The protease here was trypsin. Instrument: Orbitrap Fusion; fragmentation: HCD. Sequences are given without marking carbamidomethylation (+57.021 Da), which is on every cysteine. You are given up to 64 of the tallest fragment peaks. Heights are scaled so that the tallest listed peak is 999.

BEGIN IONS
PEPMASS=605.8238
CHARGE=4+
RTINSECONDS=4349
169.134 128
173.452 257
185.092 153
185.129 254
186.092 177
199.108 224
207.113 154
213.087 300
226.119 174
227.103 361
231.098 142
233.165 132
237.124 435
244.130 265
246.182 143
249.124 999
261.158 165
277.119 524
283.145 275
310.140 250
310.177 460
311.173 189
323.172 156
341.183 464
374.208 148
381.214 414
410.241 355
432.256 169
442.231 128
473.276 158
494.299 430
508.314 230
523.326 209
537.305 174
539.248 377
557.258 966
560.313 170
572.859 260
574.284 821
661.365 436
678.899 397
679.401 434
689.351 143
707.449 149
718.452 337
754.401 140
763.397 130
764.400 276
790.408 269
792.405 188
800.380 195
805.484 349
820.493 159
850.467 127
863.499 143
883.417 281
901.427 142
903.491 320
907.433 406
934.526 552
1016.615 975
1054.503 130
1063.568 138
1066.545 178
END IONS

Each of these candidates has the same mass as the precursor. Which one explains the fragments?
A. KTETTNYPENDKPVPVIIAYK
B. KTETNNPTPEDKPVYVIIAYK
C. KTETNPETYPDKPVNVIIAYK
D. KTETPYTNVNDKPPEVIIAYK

Final answer: C, KTETNPETYPDKPVNVIIAYK. The b and y ions that match come to 4 for A, 4 for B, 10 for C and 3 for D.

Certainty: almost certain
Peak identities:
y9 1016.615
b5-NH3 557.258
b5 574.284
b3-H2O 341.183
y2 310.177
y12 2+ isotope 679.401
y4 494.299
y3 381.214
y12 2+ 678.899
int(PVNV) 410.241
b8-H2O 883.417
y10 2+ 572.859
int(PVNVI) 523.326
b7 800.380
int(PVN) 311.173
int(PDKPV) 537.305
y7 820.493
b8 901.427
b4-H2O 442.231